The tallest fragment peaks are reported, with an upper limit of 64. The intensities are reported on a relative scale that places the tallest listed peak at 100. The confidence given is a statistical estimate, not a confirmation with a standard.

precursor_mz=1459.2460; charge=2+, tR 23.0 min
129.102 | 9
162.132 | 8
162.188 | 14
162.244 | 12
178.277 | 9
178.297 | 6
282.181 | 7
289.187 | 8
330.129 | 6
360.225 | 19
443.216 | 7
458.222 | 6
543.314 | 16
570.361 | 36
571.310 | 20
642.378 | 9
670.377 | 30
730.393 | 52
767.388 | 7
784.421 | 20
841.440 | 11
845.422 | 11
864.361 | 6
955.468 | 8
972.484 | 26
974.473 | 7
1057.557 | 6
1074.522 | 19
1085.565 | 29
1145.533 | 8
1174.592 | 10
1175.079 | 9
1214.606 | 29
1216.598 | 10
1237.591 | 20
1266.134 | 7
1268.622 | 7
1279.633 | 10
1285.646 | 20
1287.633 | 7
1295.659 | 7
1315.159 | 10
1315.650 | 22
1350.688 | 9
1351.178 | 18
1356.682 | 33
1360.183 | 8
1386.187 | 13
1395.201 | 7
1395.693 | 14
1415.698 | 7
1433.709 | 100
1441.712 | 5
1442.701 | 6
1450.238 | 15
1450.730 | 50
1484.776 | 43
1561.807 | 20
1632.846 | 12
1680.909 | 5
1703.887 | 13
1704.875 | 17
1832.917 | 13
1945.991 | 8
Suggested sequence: KAEEIVNGMIEAAKPVYTQDC[Carbamidomethyl]PLAAAK
Estimated confidence: confident
Lower-ranked matches: nothing close
Modified residues: carbamidomethylation on C21; Calculated monoisotopic mass: 2916.4725 Da; Intensity explained: 83%; Cleavages seen: 21 of 26; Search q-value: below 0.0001; Precursor neutral mass: 2916.477 Da; Order not fixed by the main ion series: A2-E4, P15-V16, T18-Q19, P22-L23
Fragment ions: y1-H2O (129.102) | internal PLA (282.181) | y3 (289.187) | internal AEE (330.129) | y4 (360.225) | internal AEEI (443.216) | b4 (458.222) | a5 (543.314) | y6 (570.361) | b5 (571.310) | a6 (642.378) | b6 (670.377) | y7 (730.393) | b7-NH3 (767.388) | b7 (784.421) | b8 (841.440) | y8 (845.422) | b9 (972.484) | y10 (1074.522) | b10 (1085.565) | b11 (1214.606) | y11 (1237.591) | b12-NH3 (1268.622) | b23²⁺ (1279.633) | b12 (1285.646) | b24²⁺ (1315.159) | b24²⁺+i (1315.650) | b25²⁺ (1350.688) | y25-NH3²⁺ (1351.178) | b13 (1356.682) | b26²⁺ (1386.187) | y26²⁺ (1395.201) | y26²⁺+i (1395.693) | y13-H2O (1415.698) | y13 (1433.709) | prec-H2O²⁺ (1450.238) | prec-NH3²⁺ (1450.730) | b14 (1484.776) | y14 (1561.807) | y15 (1632.846) | b16 (1680.909) | y16 (1703.887) | y17 (1832.917) | y18 (1945.991)

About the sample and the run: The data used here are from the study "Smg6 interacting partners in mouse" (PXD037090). organism=Mus musculus. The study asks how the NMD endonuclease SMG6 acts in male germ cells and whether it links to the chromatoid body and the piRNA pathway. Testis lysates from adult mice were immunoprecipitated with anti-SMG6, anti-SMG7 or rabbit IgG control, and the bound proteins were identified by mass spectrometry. The sample: material: chromatoid body from testis; genotype: Smg6 germ-cell conditional knockout (Ngn3-Cre); extract: DDX4 immunoprecipitation (chromatoid body isolation). The protease used was trypsin. The fragmentation method was HCD, and the measurements were made on LTQ Orbitrap Elite.